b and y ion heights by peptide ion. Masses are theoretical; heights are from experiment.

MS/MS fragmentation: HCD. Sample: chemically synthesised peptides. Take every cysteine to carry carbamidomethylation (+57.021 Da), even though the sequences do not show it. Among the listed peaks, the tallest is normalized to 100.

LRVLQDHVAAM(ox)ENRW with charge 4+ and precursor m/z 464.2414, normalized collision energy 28
205.097 3 y(1)+
238.124 1 y(3)++
241.676 1 b(4)++
270.192 2 b(2)+
302.646 1 y(4)++
305.705 1 b(5)++
321.191 1 b(8)+++
344.870 2 b(9)+++
361.198 11 y(2)+
363.219 1 b(6)++
368.549 1 b(10)+++
369.261 2 b(3)+
376.163 3 y(5)++
411.682 1 y(6)++
417.561 1 b(11)+++
431.748 35 b(7)++
458.207 2 y(11)+++
475.241 32 y(3)+
481.283 26 b(8)++
482.345 4 b(4)+
516.801 70 b(9)++
550.623 4 b(14)+++
552.320 100 b(10)++
604.284 33 y(4)+
610.404 1 b(5)+
622.777 1 y(10)++
625.837 9 b(11)++
690.359 1 b(12)++
725.430 4 b(6)+
751.319 1 y(5)+
862.489 3 b(7)+
893.393 1 y(7)+
961.558 1 b(8)+

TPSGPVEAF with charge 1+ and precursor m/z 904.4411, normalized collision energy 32
166.086 25 y(1)+
199.108 40 b(2)+
237.123 7 y(2)+
286.140 17 b(3)+
343.161 62 b(4)+
366.166 22 y(3)+
440.214 18 b(5)+
539.282 87 b(6)+
562.287 75 y(5)+
619.309 35 y(6)+
668.325 100 b(7)+
706.341 8 y(7)+
739.362 65 b(8)+
803.393 66 y(8)+

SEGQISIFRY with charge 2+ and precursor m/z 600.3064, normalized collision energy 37
182.081 1 y(1)+
217.082 55 b(2)+
274.103 8 b(3)+
338.182 9 y(2)+
399.729 1 y(6)++
402.162 11 b(4)+
485.251 22 y(3)+
515.246 2 b(5)+
598.335 17 y(4)+
685.367 100 y(5)+
798.451 56 y(6)+
926.509 7 y(7)+
983.531 45 y(8)+
1112.573 1 y(9)+

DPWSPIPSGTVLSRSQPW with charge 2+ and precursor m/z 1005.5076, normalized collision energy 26
205.097 3 y(1)+
213.087 7 b(2)+
302.150 73 y(2)+
399.166 34 b(3)+
486.198 74 b(4)+
583.251 14 b(5)+
657.844 30 y(12)++
673.342 5 y(5)+
696.335 57 b(6)+
760.374 8 y(6)+
762.912 30 y(14)++
806.428 24 y(15)++
854.936 22 b(16)++
873.458 8 y(7)+
899.468 17 y(16)++
903.463 7 b(17)++
947.994 9 y(17)++
972.526 4 y(8)+
1130.595 7 y(10)+
1137.557 3 b(11)+
1314.680 100 y(12)+
1524.817 25 y(14)+
1708.865 3 b(16)+

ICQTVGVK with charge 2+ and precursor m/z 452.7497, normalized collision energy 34
147.113 22 y(1)+
246.181 6 y(2)+
274.122 16 b(2)+
303.203 36 y(3)+
396.208 15 y(7)++
402.181 1 b(3)+
402.271 23 y(4)+
503.319 33 y(5)+
631.377 44 y(6)+
659.318 1 b(6)+
791.408 100 y(7)+

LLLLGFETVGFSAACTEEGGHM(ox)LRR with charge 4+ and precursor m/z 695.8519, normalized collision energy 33
175.119 17 y(1)+
227.175 82 b(2)+
340.259 40 b(3)+
421.724 7 y(7)++
453.344 6 b(4)+
454.540 2 y(11)+++
486.246 7 y(8)++
510.365 4 b(5)+
550.767 6 y(9)++
601.291 18 y(10)++
657.433 7 b(6)+
681.306 29 y(11)++
716.825 44 y(12)++
752.343 35 y(13)++
786.476 7 b(7)+
795.859 60 y(14)++
842.441 4 y(7)+
887.524 9 b(8)+
897.904 100 y(16)++
947.438 16 y(17)++
986.592 2 b(9)+
997.962 14 y(18)++
1043.614 4 b(10)+
1062.484 7 y(19)++
1136.018 1 y(20)++
1164.528 5 y(21)++

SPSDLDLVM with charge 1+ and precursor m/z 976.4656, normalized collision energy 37
185.092 61 b(2)+
249.127 4 y(2)+
272.124 22 b(3)+
387.151 100 b(4)+
500.235 21 b(5)+
615.262 65 b(6)+
728.346 7 b(7)+

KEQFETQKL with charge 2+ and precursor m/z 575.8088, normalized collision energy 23
132.102 10 y(1)+
258.145 8 b(2)+
260.197 40 y(2)+
386.203 20 b(3)+
489.303 20 y(4)+
510.261 22 b(8)++
533.272 12 b(4)+
662.314 34 b(5)+
763.362 16 b(6)+
765.414 19 y(6)+
891.421 100 b(7)+
893.473 36 y(7)+
1019.516 23 b(8)+
1022.515 52 y(8)+

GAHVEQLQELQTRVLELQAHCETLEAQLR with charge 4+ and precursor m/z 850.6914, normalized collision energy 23
175.119 13 y(1)+
266.125 45 b(3)+
288.203 8 y(2)+
365.193 32 b(4)+
487.299 9 y(4)+
494.236 17 b(5)+
616.341 8 y(5)+
622.294 12 b(6)+
628.806 14 y(10)++
664.325 8 y(11)++
729.425 7 y(6)+
761.073 14 b(20)+++
784.896 18 y(13)++
803.429 10 y(20)+++
814.417 23 b(21)+++
830.473 13 y(7)+
846.443 72 y(21)+++
857.431 13 b(22)+++
863.437 5 b(8)+
889.129 13 y(22)+++
891.113 12 b(23)+++
916.487 13 b(16)++
926.824 17 y(23)+++
955.494 8 y(16)++
959.516 17 y(8)+
969.510 11 y(24)+++
971.822 7 b(25)+++
973.029 7 b(17)++
992.480 9 b(9)+
995.501 9 b(26)+++
1012.524 100 y(25)+++
1037.058 13 b(18)++
1045.547 58 y(26)+++
1072.577 14 b(19)++
1091.233 6 y(27)+++
1119.546 27 y(9)+
1141.106 6 b(20)++
1285.643 5 b(22)++

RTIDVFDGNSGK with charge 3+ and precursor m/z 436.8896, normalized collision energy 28
147.113 24 y(1)+
186.124 3 b(3)++
204.134 14 y(2)+
291.166 9 y(3)+
362.667 6 y(7)++
371.240 9 b(3)+
405.209 4 y(4)+
462.231 27 y(5)+
486.267 100 b(4)+
577.258 68 y(6)+
585.336 75 b(5)+
724.326 20 y(7)+

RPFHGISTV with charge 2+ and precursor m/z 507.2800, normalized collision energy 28
118.086 11 y(1)+
219.134 50 y(2)+
254.161 14 b(2)+
269.648 7 b(4)++
298.159 73 b(5)++
306.166 21 y(3)+
307.169 2 y(6)++
354.701 85 b(6)++
380.703 2 y(7)++
398.217 88 b(7)++
401.230 14 b(3)+
419.250 1 y(4)+
448.741 38 b(8)++
476.271 5 y(5)+
538.288 46 b(4)+
595.310 60 b(5)+
613.330 10 y(6)+
708.394 100 b(6)+
760.399 4 y(7)+
795.426 43 b(7)+
857.452 3 y(8)+
896.474 11 b(8)+

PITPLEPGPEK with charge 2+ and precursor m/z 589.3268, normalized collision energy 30
147.113 2 y(1)+
211.144 69 b(2)+
312.192 52 b(3)+
373.208 5 y(3)+
430.230 3 y(4)+
433.735 15 y(8)++
484.258 19 y(9)++
522.329 1 b(5)+
527.282 80 y(5)+
651.371 3 b(6)+
656.325 10 y(6)+
769.409 7 y(7)+
866.462 100 y(8)+
967.509 86 y(9)+
1080.594 10 y(10)+

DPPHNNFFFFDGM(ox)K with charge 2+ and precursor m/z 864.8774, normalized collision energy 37
147.113 100 y(1)+
213.087 80 b(2)+
294.148 26 y(2)+
310.140 35 b(3)+
351.170 89 y(3)+
447.199 19 b(4)+
466.197 33 y(4)+
485.214 16 b(8)++
561.242 21 b(5)+
613.265 29 y(5)+
632.283 27 b(10)++
675.284 14 b(6)+
710.311 13 y(11)++
718.307 9 b(12)++
758.838 7 y(12)++
760.333 22 y(6)+
807.364 39 y(13)++
822.353 17 b(7)+
907.402 16 y(7)+
969.421 23 b(8)+
1054.470 10 y(8)+
1116.490 13 b(9)+
1263.558 19 b(10)+
1282.556 7 y(10)+
1419.615 6 y(11)+
1435.607 7 b(12)+

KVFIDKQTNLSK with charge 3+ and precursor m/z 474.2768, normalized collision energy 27
147.113 10 y(1)+
228.171 6 b(2)+
234.145 14 y(2)+
345.693 3 y(6)++
347.229 4 y(3)+
366.226 1 b(6)++
375.239 4 b(3)+
409.740 14 y(7)++
430.255 2 b(7)++
461.272 7 y(4)+
467.254 11 y(8)++
480.779 1 b(8)++
488.323 5 b(4)+
523.796 15 y(9)++
537.801 2 b(9)++
562.320 26 y(5)+
594.343 2 b(10)++
597.330 100 y(10)++
603.350 11 b(5)+
637.859 9 b(11)++
646.864 64 y(11)++
690.378 17 y(6)+
731.445 8 b(6)+
818.473 4 y(7)+
933.500 10 y(8)+
1046.584 4 y(9)+
1193.652 1 y(10)+